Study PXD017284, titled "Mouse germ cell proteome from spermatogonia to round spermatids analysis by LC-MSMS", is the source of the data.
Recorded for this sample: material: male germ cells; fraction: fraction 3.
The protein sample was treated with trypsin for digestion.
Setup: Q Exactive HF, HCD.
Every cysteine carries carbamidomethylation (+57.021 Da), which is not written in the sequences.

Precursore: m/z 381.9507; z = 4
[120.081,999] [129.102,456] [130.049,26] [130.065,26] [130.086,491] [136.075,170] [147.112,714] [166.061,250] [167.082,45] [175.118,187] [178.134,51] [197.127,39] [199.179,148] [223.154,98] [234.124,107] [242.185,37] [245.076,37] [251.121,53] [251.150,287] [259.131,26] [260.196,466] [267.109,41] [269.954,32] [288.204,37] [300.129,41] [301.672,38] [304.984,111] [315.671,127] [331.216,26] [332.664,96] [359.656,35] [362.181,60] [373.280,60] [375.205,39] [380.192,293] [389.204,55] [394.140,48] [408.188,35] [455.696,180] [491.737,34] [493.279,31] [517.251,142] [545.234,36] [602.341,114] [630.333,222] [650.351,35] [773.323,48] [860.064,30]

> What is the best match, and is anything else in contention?
IHELHFMDELIK
Conf.: secure

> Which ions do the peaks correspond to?
120.081 -> F immonium, 147.112 -> y1, 130.086 -> y1-17, 260.196 -> y2, 129.102 -> y1-18, 380.192 -> b3, 251.150 -> b2, 630.333 -> b5, 517.251 -> int(HELH), 315.671 -> b5^2, 602.341 -> a5, 223.154 -> a2, 362.181 -> b3-18, 373.280 -> y3, 389.204 -> b6^2, 394.140 -> int(FMD), 267.109 -> int(HE), 242.185 -> y2-18, 245.076 -> int(DE), 493.279 -> b4

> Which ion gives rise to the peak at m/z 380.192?
The peak at m/z 380.192 is the ion b3, which here means the first 3 residues (IHE), charge 1+.